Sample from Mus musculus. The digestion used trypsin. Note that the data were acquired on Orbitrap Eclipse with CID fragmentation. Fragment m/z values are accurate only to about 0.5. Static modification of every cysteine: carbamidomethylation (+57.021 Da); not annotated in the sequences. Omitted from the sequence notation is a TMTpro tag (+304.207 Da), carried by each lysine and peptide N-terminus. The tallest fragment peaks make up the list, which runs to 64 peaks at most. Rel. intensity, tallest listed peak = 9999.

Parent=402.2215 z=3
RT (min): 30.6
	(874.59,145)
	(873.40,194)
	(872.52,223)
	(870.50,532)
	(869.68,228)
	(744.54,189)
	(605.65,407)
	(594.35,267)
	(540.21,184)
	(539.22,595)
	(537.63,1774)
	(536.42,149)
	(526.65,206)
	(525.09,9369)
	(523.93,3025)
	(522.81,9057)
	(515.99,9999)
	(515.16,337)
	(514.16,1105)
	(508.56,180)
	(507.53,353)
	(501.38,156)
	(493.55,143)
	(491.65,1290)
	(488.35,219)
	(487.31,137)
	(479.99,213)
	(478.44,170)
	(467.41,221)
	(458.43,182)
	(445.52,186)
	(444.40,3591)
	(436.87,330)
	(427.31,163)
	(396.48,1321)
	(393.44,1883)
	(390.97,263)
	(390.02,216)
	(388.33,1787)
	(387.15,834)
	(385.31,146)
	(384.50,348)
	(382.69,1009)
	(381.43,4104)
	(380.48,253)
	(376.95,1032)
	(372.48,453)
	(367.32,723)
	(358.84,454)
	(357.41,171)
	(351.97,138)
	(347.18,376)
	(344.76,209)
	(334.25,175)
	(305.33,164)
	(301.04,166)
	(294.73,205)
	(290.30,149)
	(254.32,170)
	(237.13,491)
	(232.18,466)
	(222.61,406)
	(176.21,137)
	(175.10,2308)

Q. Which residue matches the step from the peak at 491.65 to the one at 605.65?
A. Gap 114.00: asparagine (N), residue mass 114.04.

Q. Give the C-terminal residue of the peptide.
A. Arginine (R).

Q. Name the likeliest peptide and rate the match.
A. WNRPGDR, near certain, 98%

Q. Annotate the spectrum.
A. 175.10 is y1; 444.40 is y4; 491.65 is b1; 605.65 is b2; 381.43 is b3++; 515.99 is b6++; 396.48 is prec-H2O+++; 445.52 is y4 isotope